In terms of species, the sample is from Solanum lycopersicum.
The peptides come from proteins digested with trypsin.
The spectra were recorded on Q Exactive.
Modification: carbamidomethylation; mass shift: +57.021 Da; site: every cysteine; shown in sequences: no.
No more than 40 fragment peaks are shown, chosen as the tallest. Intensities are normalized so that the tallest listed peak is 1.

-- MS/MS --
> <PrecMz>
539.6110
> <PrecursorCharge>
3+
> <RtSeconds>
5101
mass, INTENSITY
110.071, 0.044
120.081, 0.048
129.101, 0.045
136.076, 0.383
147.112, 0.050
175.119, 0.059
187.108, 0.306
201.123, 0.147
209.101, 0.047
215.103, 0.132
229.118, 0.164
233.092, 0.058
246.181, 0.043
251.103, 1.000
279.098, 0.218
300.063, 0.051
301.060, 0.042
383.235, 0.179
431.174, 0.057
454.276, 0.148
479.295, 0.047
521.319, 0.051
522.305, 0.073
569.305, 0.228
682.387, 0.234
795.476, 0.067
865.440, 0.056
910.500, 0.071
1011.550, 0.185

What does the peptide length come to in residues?
Length: 14 residues.

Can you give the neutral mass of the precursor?
1615.811 Da; that is (m/z − 1.00728) times 3.

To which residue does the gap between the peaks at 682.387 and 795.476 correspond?
Subtraction gives 113.089, which matches the residue mass of leucine or isoleucine (L/I) (113.084).

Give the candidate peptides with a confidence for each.
1. DYIDVTDLIDAHVK | 0.99

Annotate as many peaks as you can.
y1 (147.112), y2 (246.181), y3 (383.235), y4 (454.276), y5 (569.305), y6 (682.387), y7 (795.476), y8 (910.500), y9 (1011.550), b2 (279.098), y1-H2O (129.101), a2 (251.103), DV-CO internal (187.108), VT internal (201.123), AH internal (209.101), DV internal (215.103), ID internal (229.118), DVTD internal (431.174), H immonium (110.071), Y immonium (136.076)

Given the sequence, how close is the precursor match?
The mass error is +1.1 ppm, as the calculated m/z is 539.6104.

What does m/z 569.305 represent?
The peak at m/z 569.305 is the ion y5, which here means the last 5 residues (DAHVK), charge 1+.

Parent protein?
NAD(P)-binding domain-containing protein (A0A3Q7JRE4), residues 1119 to 1132; it is shared, with other genes numbering 1.